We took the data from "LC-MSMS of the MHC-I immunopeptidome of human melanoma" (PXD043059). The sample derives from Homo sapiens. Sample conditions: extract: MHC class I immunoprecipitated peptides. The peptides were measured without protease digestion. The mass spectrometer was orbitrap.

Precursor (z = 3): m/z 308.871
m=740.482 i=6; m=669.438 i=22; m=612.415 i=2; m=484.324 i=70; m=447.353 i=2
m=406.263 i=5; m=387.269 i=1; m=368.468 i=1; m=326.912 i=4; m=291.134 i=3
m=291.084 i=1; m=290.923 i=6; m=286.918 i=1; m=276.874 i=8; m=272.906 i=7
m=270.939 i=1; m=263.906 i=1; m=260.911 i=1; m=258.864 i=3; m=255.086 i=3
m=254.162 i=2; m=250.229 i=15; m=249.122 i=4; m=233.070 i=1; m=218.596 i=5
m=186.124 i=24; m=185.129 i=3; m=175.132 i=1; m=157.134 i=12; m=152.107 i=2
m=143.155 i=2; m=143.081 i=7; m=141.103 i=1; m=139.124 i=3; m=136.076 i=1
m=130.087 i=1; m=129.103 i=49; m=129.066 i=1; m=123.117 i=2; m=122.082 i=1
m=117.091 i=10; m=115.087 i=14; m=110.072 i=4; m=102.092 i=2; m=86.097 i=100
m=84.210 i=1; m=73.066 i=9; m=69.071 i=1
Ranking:
  LAAGKPRVL: 95%
Modifications: none
Elemental formula: C42H77N13O10
Calculated mass: 923.5916 Da
Intensity explained: 63%
Cleavages seen: 6 of 8
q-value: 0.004
From protein: Fanconi anemia core complex-associated protein 100 (FAAP100, Q0VG06)
Location: 21-29
Protein's organism: Homo sapiens
Observed mass: 923.591 Da
Stretches of unproven order: R7-L9
Identified fragments: 86.097 imm(L/I) | 115.087 AA-CO internal | 129.066 AG internal | 143.081 AA internal | 157.134 a2 | 185.129 b2 | 186.124 GK internal | 254.162 PR internal | 387.269 y3 | 406.263 y8 2+ | 484.324 y4 | 612.415 y5 | 669.438 y6 | 740.482 y7